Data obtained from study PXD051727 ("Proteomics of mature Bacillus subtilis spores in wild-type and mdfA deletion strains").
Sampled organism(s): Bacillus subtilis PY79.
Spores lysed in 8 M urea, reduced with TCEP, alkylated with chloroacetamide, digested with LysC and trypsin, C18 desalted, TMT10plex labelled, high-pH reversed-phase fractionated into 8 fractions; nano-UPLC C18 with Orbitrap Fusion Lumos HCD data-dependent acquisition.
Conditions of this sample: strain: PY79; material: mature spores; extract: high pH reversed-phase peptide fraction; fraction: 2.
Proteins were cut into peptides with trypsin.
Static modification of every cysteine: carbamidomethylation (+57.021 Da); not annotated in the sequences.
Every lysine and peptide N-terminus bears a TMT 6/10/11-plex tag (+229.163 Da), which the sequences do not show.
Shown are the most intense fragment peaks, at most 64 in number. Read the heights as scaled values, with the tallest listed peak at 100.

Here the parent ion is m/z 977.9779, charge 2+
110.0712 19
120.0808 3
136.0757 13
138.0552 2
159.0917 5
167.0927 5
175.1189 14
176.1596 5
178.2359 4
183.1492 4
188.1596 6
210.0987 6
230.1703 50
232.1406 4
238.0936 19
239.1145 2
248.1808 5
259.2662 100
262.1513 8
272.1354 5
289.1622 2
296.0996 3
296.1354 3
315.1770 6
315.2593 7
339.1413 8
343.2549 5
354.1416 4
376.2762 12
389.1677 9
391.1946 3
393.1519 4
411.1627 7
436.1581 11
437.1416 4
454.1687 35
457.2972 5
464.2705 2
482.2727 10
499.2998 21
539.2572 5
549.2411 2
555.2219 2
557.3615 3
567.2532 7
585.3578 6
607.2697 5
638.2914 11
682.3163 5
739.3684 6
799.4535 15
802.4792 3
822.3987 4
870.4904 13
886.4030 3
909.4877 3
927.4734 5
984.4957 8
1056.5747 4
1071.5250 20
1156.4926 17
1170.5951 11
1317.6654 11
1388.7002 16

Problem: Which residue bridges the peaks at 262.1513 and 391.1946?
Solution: Spacing 129.0433 -> glutamate (E), residue mass 129.0426.

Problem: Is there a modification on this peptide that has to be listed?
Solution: No modification to report.

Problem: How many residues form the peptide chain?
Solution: 14 amino acid residues.

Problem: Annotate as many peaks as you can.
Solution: 175.1189 (y1 +R) | 262.1513 (y2 +S) | 391.1946 (y3 +E) | 607.2697 (y5 +SE) | 1156.4926 (y9) | 343.2549 (b1 +I) | 457.2972 (b2 +N) | 585.3578 (b3 +Q) | 799.4535 (b5 +VD) | 870.4904 (b6 +A) | 1056.5747 (b7 +W) | 315.2593 (a1) | 557.3615 (a3) | 136.0757 (imm(Y)) | 159.0917 (imm(W)) | 230.1703 (cleaved tag)

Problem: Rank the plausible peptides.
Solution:
1. INQVDAWYESEESR (90%)

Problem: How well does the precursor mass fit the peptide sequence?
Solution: By calculation the m/z is 977.9708, which means an error of +7.2 ppm.

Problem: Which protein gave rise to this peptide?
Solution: Menaquinol:cytochrome c reductase iron-sulfur subunit (qcrA, P46911), residues 69 to 82.

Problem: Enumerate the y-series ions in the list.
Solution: y1, y2, y3, y5 and y9.